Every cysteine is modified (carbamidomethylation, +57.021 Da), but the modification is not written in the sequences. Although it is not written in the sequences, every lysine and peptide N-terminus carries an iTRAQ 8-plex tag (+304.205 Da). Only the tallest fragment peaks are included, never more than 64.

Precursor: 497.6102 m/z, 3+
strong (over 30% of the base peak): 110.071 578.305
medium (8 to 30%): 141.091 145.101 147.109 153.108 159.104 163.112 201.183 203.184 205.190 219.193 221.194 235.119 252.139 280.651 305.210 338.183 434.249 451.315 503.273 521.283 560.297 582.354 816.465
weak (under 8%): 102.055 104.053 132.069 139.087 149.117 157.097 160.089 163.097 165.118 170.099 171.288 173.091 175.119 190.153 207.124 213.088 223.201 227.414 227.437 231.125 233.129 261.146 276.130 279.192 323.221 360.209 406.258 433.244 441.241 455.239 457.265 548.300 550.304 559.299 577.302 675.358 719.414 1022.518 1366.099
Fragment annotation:
b(3): 578.31
immonium H: 110.07
y(2): 582.35
y(1): 451.32
b(3)-H2O: 560.30
b(1): 434.25
cleaved tag: 305.21
y(4): 816.47
b(2): 521.28
b(2)-H2O: 503.27
PH internal: 235.12
y(3): 719.41
PH-CO internal: 207.12
y(3)++: 360.21
b(4): 675.36
a(1): 406.26
y(5)++: 457.27
immonium E: 102.06
b(6)++: 455.24
immonium M: 104.05
Match: ESGPPHMK
Confidence in the match: confident
Mass error: -5.7 ppm | Share of listed intensity explained: 54% | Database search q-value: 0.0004 | Observed mass: 1489.809 Da | Order not fixed by the main ion series: none

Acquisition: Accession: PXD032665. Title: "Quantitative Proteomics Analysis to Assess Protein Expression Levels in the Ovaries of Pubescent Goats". The sample under study is from Capra hircus. The proteins underwent trypsin digestion. Measurements were performed with Q Exactive HF as the instrument.